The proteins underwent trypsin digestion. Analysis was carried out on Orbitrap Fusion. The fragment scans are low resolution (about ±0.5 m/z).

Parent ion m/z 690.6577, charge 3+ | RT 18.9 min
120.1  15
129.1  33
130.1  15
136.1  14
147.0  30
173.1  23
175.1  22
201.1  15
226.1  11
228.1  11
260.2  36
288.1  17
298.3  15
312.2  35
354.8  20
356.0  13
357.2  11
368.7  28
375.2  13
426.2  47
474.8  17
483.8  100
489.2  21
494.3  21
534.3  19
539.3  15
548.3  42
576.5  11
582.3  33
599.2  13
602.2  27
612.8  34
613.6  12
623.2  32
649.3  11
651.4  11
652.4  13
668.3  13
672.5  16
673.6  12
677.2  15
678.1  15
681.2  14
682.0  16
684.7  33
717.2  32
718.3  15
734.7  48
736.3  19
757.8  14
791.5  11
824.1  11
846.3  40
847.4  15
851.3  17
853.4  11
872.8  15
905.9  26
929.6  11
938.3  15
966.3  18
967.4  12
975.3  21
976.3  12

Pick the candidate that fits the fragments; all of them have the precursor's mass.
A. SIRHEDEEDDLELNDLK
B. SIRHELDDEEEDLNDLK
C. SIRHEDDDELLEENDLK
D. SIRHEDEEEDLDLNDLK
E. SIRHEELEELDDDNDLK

B
Number of matched b and y ions: 14 for A, 25 for B, 12 for C, 15 for D and 11 for E.

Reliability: 99%
Peak annotations: 483.8 = b8++ | 734.7 = b12++ | 426.2 = b7++ | 548.3 = b9++ | 846.3 = y7 | 260.2 = y2 | 312.2 = b5++ | 612.8 = b10++ | 129.1 = y1-H2O | 684.7 = precursor-H2O+++ | 717.2 = y6 | 623.2 = b5 | 147.0 = y1 | 368.7 = b6++ | 602.2 = y5 | 905.9 = b15++ | 173.1 = a2 | 494.3 = b4 | 975.3 = y8 | 489.2 = y4 | 736.3 = b6 | 966.3 = b8 | 851.3 = b7 | 677.2 = b11++ | 847.4 = y7 13C | 201.1 = b2 | 539.3 = b9-H2O++ | 375.2 = y3 | 967.4 = b8 13C | 976.3 = y8 13C | 791.5 = b13++